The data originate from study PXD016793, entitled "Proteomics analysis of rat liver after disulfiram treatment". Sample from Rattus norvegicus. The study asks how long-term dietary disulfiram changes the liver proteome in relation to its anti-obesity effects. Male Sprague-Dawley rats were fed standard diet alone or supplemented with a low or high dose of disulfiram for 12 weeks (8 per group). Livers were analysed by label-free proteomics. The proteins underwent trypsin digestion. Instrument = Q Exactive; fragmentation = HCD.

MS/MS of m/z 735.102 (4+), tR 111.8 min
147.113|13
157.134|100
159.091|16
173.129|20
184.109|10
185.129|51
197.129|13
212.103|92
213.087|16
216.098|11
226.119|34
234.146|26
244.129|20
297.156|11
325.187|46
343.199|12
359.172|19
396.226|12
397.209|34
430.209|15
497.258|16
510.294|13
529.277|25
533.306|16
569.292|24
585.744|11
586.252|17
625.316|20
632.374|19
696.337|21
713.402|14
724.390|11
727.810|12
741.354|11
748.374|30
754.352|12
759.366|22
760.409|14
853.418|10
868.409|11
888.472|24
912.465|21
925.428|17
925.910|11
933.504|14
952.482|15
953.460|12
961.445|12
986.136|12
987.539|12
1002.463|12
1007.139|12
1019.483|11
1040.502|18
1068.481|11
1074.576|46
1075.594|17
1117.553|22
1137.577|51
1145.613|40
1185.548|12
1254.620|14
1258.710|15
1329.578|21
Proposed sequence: LTQPQAFDYNEIPNFPQSTVQGHAGR plus a sodium ion in place of a proton (+21.982 Da), site not determined [about even, 40%] / something unlisted [about even, 60%]
Neutral mass: 2936.379 Da
Fragment annotation: b2-H2O+ (197.129) | int. PQA (297.156) | b3-H2O+ (325.187) | b3+ (343.199) | int. PNF (359.172) | y5+ (497.258) | y11++ (569.292) | y6+ (625.316) | y7+ (724.390) | y14++ (748.374) | y9+ (912.465) | b9-H2O+ (1068.481) | y11+ (1137.577) | y21++ (1185.548) | b11+ (1329.578)